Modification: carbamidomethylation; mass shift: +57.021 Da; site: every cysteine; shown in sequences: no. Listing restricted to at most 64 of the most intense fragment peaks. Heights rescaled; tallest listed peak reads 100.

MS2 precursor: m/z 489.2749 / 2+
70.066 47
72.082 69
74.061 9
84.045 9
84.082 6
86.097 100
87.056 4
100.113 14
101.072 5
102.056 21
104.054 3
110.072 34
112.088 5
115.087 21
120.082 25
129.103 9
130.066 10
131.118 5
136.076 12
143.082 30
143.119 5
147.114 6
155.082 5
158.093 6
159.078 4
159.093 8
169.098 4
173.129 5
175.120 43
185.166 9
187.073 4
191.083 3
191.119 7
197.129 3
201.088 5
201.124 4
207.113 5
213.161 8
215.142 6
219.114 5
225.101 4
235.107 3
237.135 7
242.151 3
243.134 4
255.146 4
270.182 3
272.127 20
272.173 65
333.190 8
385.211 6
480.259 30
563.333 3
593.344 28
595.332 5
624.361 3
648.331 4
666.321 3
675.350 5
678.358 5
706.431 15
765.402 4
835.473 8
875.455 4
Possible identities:
  AAELIFTGR - 0.99
Calculated mass: 976.5342 Da | Precursor error: +1.1 ppm | Backbone bonds with an ion: 6 of 8 | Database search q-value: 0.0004 | From protein: 2,3-dehydroadipyl-CoA hydratase (paaF3, A0ABY3YZC5) | Neutral mass: 976.535 Da | Order not fixed by the main ion series: T7-G8
Explained peaks:
- Imm-L/I, 86.097
- y1, 175.120
- y4, 480.259
- b2, 143.082
- y5, 593.344
- Imm-F, 120.082
- a2, 115.087
- Imm-E, 102.056
- b3, 272.127
- y6, 706.431
- Imm-T, 74.061
- Imm-E-H2O, 84.045
- y7, 835.473
- y3, 333.190
- y1-NH3, 158.093
- internal EL-CO, 215.142
- b4, 385.211
- Imm-R-NH3, 112.088
- internal AE, 201.088
- internal EL, 243.134
- internal TG, 159.078

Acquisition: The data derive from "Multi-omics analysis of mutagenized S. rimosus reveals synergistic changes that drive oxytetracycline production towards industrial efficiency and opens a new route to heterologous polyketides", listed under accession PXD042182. Sample organism: Streptomyces rimosus subsp. rimosus. Sample conditions: material: cells. The digest was prepared with trypsin. Instrument = Q Exactive HF. Note that fragments of known charge are reported as if singly charged.